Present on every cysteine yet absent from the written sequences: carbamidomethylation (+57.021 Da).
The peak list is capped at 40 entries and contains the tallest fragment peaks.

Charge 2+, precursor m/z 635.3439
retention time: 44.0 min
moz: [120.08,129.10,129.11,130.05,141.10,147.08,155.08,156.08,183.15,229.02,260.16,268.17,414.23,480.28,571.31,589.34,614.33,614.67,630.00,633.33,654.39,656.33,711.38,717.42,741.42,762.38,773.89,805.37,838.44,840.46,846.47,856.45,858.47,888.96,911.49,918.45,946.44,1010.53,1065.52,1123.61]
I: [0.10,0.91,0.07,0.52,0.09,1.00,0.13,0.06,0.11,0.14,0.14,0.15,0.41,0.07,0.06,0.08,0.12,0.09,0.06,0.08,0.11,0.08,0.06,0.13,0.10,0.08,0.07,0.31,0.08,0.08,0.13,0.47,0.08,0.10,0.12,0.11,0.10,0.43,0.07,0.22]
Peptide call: KAVAGNISDPGLQ
Estimated confidence: fairly high, 90%
Calculated monoisotopic mass: 1268.6725 Da | Error: +0.6 ppm | Matched intensity: 51% | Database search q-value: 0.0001 | Protein: Vinculin (VCL, P18206) | Observed mass: 1268.673 Da
Ions assigned: 130.05 is y1-NH3 | 147.08 is y1 | 155.08 is int(PG) | 260.16 is y2 | 268.17 is int(PGL) | 414.23 is y4 | 654.39 is b7 | 741.42 is b8 | 838.44 is b9-H2O | 856.45 is b9 | 1010.53 is b11 | 1123.61 is b12

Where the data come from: The sample is from Homo sapiens. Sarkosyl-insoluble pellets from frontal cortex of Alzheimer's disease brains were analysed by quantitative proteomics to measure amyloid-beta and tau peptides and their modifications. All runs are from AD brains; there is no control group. Experimental condition: material: frontal cortex; clinical group: Alzheimer's disease. Enzymatic digestion was performed using Lys-N. Fragmentation by HCD; spectra measured on Orbitrap Eclipse.